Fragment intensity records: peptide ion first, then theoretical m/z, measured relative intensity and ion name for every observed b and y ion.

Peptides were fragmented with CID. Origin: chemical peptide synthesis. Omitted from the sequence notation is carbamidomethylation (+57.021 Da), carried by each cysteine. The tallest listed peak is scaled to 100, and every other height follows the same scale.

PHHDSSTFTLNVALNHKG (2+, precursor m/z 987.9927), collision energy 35
341.19 4 y3
372.18 6 b3
455.24 7 y4
483.28 2 y9^2
487.20 8 b4
533.80 1 y10^2
562.26 3 b10^2
568.32 6 y5
574.24 5 b5
607.34 2 y11^2
619.28 2 b11^2
639.36 16 y6
661.27 8 b6
668.82 3 b12^2
701.38 10 y13^2
704.34 3 b13^2
738.43 8 y7
744.89 8 y14^2
760.88 3 b14^2
762.32 8 b7
802.41 6 y15^2
817.90 9 b15^2
852.47 16 y8
870.94 75 y16^2
886.43 18 b16^2
909.38 7 b8
939.47 32 y17^2
950.48 100 b17^2
965.55 24 y9
1010.43 15 b9
1066.60 11 y10
1123.52 10 b10
1213.67 11 y11
1237.56 5 b11
1314.72 8 y12
1336.63 13 b12
1401.75 3 y13
1407.67 11 b13
1488.78 22 y14
1520.75 10 b14
1603.81 9 y15
1634.79 6 b15
1740.87 15 y16
1771.85 2 b16

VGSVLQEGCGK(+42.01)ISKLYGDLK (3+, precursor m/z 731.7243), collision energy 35
244.13 2 b3
260.20 8 y2
298.16 1 y5^2
343.20 2 b4
456.28 5 b5
462.26 2 y8^2
518.81 3 y9^2
584.34 5 b6
595.31 3 y5
603.86 2 y10^2
632.37 4 y11^2
635.83 3 b12^2
679.34 8 b13^2
708.39 5 y6
712.38 2 y12^2
713.38 15 b7
740.90 27 y13^2
743.39 1 b14^2
770.40 2 b8
799.93 2 b15^2
805.42 46 y14^2
836.49 1 y7
869.45 76 y15^2
881.46 3 b16^2
923.52 4 y8
925.99 100 y16^2
930.43 1 b9
967.49 28 b18^2
975.52 9 y17^2
987.46 1 b10
1019.04 13 y18^2
1024.03 3 b19^2
1036.60 1 y9
1047.55 20 y19^2
1157.56 2 b11
1270.65 2 b12

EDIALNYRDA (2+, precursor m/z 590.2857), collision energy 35
205.08 6 y2
245.08 9 b2
358.16 9 b3
361.18 16 y3
376.19 6 y6^2
411.71 12 y7^2
429.20 19 b4
468.25 16 y8^2
488.25 9 b8^2
524.25 84 y4
525.76 34 y9^2
542.28 50 b5
545.76 84 b9^2
638.29 100 y5
656.33 25 b6
751.37 69 y6
819.39 19 b7
822.41 44 y7
935.49 12 y8
975.49 9 b8

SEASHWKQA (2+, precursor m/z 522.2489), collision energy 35
217.08 28 b2
218.11 18 y2
288.12 9 b3
335.18 6 y5^2
346.21 14 y3
375.15 4 b4
378.69 6 y6^2
413.70 7 b7^2
414.21 60 y7^2
477.73 100 b8^2
478.73 29 y8^2
512.21 36 b5
532.29 19 y4
669.35 17 y5
698.29 32 b6
756.38 16 y6
826.38 79 b7
827.42 53 y7

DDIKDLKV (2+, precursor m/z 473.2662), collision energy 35
231.06 10 b2
246.18 17 y2
344.15 7 b3
358.24 69 y6^2
359.27 97 y3
414.73 17 b7^2
415.75 24 y7^2
587.27 100 b5
602.39 17 y5
700.35 31 b6
715.47 10 y6
828.45 21 b7

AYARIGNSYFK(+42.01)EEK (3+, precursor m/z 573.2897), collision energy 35
235.11 8 b2
276.16 3 y2
288.16 1 y4^2
361.69 9 y5^2
373.70 2 b7^2
405.20 3 y3
417.22 4 b8^2
443.22 7 y6^2
462.25 3 b4
486.74 5 y7^2
498.75 13 b9^2
543.76 3 y8^2
632.35 2 b6
657.34 4 b11^2
706.86 3 y11^2
721.86 2 b12^2
722.37 45 y5
742.38 100 y12^2
746.39 5 b7
786.38 7 b13^2
823.91 7 y13^2
833.43 7 b8
885.44 11 y6
972.47 2 y7
996.49 3 b9

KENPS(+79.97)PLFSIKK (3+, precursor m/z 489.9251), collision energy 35
147.11 22 y1
186.60 4 b3^2
235.12 9 b4^2
238.17 7 y4^2
258.14 9 b2
275.21 24 y2
311.70 43 y5^2
318.62 30 b5^2
367.15 12 b6^2
368.24 8 y6^2
372.19 26 b3
388.29 12 y3
416.77 100 y7^2
423.69 16 b7^2
469.24 30 b4
475.32 82 y4
497.23 8 b8^2
500.27 37 y8^2
540.74 4 b9^2
548.79 28 y9^2
597.28 13 b10^2
622.39 84 y5
636.24 24 b5
661.33 49 b11^2
670.34 47 y11^2
733.29 7 b6
735.48 20 y6
832.53 32 y7
846.38 9 b7
1080.48 1 b9
1096.58 4 y9
1193.56 3 b10

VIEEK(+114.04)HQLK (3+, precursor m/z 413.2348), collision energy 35
213.16 13 b2
384.23 7 y5^2
388.26 3 y3
425.72 1 b6^2
448.75 5 y6^2
513.27 100 y7^2
525.31 4 y4
546.30 2 b8^2
569.81 33 y8^2

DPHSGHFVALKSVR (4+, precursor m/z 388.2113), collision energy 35
316.13 10 b6^2
361.22 40 y3
400.90 40 y11^3
446.59 100 y12^3
460.29 40 y8^2
474.72 20 b9^2